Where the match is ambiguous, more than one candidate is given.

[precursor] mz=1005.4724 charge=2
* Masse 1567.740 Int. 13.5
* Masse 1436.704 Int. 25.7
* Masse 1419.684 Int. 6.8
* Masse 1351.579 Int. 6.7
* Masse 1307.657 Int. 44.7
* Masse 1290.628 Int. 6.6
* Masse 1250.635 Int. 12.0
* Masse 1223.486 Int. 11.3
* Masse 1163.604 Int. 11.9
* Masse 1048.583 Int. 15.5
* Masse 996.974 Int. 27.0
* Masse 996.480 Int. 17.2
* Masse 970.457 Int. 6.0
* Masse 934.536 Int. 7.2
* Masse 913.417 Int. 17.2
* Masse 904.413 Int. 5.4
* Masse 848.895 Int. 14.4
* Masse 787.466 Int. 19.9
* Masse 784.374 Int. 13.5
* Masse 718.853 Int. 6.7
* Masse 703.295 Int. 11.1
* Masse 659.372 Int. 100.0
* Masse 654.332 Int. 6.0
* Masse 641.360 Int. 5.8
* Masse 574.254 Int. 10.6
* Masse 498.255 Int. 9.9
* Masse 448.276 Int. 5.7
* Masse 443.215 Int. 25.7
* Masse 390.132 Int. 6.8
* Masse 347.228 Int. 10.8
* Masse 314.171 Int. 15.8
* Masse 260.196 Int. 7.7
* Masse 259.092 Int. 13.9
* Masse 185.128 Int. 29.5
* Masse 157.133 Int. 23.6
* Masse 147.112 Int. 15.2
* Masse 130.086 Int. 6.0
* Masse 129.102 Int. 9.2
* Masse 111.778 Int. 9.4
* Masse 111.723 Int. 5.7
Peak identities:
y6 659.37
y12 1307.66
b2 185.13
precursor-H2O++ isotope 996.97
b4 443.22
y13 1436.70
a2 157.13
y7 787.47
precursor-H2O++ 996.48
y16++ 913.42
b3 314.17
y9 1048.58
y1 147.11
y15++ 848.90
int. EE 259.09
y14++ 784.37
y14 1567.74
y11 1250.64
y10 1163.60
b11 1223.49
b6 703.30
y3 347.23
b5 574.25
y1-H2O 129.10
y2 260.20
y8 934.54
y13-NH3 1419.68
int. EEM 390.13
y13++ 718.85
b12 1351.58
y12-NH3 1290.63
y12++ 654.33
y1-NH3 130.09
y6-H2O 641.36
y4 448.28
y16-H2O++ 904.41
Call: ALEEMEGSDNFKPNTSIK
Probability: 0.99
Other possibilities: none
Modifications: none
Mass error: -5.4 ppm
From protein: Chaperone protein DnaJ (dnaJ, A0A412XUR8)
Position in protein: 364-381
Neutral mass: 2008.930 Da

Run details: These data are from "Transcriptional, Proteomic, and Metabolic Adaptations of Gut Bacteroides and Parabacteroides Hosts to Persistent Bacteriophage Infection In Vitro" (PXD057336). Enzymatic digestion was performed using trypsin. Setup: Orbitrap Exploris 480, HCD.